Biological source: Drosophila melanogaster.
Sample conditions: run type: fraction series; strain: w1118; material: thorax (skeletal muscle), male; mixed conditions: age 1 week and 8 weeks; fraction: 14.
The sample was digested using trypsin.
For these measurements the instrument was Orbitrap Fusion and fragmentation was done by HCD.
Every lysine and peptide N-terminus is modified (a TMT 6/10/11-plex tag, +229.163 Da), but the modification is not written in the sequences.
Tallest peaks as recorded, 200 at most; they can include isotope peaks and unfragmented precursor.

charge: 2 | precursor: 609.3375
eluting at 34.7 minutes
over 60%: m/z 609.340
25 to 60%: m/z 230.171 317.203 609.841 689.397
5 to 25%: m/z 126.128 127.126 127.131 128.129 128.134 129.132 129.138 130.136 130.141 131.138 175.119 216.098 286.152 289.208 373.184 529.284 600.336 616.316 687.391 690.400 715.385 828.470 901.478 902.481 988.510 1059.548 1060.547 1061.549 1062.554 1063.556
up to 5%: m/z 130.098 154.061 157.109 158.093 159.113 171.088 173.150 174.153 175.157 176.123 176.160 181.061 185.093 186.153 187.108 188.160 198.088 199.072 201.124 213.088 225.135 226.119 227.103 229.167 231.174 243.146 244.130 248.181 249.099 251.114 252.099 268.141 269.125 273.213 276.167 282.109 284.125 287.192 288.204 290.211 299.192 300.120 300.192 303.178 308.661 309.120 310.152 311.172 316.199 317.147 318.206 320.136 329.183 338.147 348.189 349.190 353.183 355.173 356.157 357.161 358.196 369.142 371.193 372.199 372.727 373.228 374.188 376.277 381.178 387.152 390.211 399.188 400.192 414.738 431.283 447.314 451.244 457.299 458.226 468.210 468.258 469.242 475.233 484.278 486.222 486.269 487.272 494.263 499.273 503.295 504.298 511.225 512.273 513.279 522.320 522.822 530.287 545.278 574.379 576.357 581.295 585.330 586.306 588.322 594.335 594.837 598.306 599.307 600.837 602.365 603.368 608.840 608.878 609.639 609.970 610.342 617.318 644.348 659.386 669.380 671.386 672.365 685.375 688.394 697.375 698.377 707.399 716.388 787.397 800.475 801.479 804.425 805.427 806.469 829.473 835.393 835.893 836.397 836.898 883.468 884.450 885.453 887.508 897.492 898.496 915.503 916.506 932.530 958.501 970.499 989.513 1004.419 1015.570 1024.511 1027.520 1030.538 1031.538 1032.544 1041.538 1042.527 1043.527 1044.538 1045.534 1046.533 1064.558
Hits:
  SPDSVLSQR, 0.99
Mods: only the fixed ones
Precursor error: -0.8 ppm
Intensity explained: 80%
Measured neutral mass: 1216.660 Da
Annotation: {"126.13": "tag reporter", "127.13": "tag reporter", "127.13": "tag reporter", "128.13": "tag reporter", "128.13": "tag reporter", "129.13": "tag reporter", "129.14": "tag reporter", "130.14": "tag reporter", "130.14": "tag reporter", "131.14": "tag reporter", "157.11": "y1-H2O", "158.09": "y1-NH3", "159.11": "int SV-CO", "175.12": "y1", "176.12": "y1 M+1", "185.09": "int PD-CO", "187.11": "int SV", "198.09": "int SQ-H2O", "201.12": "int LS", "213.09": "int PD", "216.10": "int SQ", "230.17": "intact tag", "231.17": "intact tag M+1", "243.15": "y4-H2O++", "282.11": "int PDS-H2O", "286.15": "y2-NH3", "289.21": "a1", "290.21": "a1 M+1", "300.12": "int PDS", "300.19": "int SVL", "303.18": "y2", "311.17": "int LSQ-H2O", "317.20": "b1", "318.21": "b1 M+1", "329.18": "int LSQ", "372.20": "y3-H2O", "373.18": "y3-NH3", "374.19": "y3-NH3 M+1", "390.21": "y3", "399.19": "int PDSV", "400.19": "int PDSV M+1", "451.24": "y8++", "486.27": "y4-NH3", "487.27": "y4-NH3 M+1", "503.30": "y4", "504.30": "y4 M+1", "512.27": "int PDSVL", "513.28": "int PDSVL M+1", "529.28": "b3", "530.29": "b3 M+1", "588.32": "a4", "598.31": "b4-H2O", "599.31": "int PDSVLS", "600.34": "prec-H2O++", "600.84": "prec-H2O++ M+1", "602.37": "y5", "603.37": "y5 M+1", "609.34": "prec++", "609.84": "prec++ M+1", "610.34": "prec++ M+2", "616.32": "b4", "617.32": "b4 M+1", "671.39": "y6-H2O", "672.37": "y6-NH3", "687.39": "a5", "688.39": "a5 M+1", "689.40": "y6", "690.40": "y6 M+1", "697.38": "b5-H2O", "698.38": "b5-H2O M+1", "715.39": "b5", "716.39": "b5 M+1", "787.40": "y7-NH3", "800.48": "a6", "801.48": "a6 M+1", "804.43": "y7", "805.43": "y7 M+1", "828.47": "b6", "829.47": "b6 M+1", "883.47": "y8-H2O", "884.45": "y8-NH3", "885.45": "y8-NH3 M+1", "887.51": "a7", "897.49": "b7-H2O", "898.50": "b7-H2O M+1", "901.48": "y8", "902.48": "y8 M+1", "915.50": "b7", "916.51": "b7 M+1"}